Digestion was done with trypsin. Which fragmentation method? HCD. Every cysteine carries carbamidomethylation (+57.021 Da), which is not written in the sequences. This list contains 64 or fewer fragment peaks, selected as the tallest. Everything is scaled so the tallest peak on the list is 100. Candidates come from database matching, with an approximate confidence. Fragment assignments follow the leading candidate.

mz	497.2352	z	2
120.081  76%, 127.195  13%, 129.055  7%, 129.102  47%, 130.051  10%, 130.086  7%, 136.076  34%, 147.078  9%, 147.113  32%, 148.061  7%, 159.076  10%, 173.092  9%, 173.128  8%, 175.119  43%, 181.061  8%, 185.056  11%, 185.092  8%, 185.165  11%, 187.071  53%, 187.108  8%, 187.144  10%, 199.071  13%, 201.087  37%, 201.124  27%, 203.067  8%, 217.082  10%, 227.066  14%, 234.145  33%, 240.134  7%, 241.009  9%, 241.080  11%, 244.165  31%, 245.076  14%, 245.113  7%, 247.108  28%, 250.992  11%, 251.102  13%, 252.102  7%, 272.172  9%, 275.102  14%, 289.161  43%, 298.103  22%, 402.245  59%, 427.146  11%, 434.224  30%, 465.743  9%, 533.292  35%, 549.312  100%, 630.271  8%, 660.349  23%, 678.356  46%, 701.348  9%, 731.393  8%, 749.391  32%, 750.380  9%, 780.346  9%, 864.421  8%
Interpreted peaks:
549.312 y4
120.081 immonium F
402.245 y3
187.071 int(DA)
678.356 y5
289.161 y2
175.119 y1
201.087 int(AE)
749.391 y6
660.349 y5-H2O
298.103 b3-H2O
227.066 b2-H2O
245.076 b2
427.146 b4-H2O
217.082 a2
159.076 int(DA-CO)
173.092 int(AE-CO)
864.421 y7
Best candidate: EDAEFLNR (firm, 99%)
Elemental formula: C42H64N12O16 | Error: -0.5 ppm | Explained intensity: 52% | Bond coverage: 7 of 7 | Order not shown by the fragments: none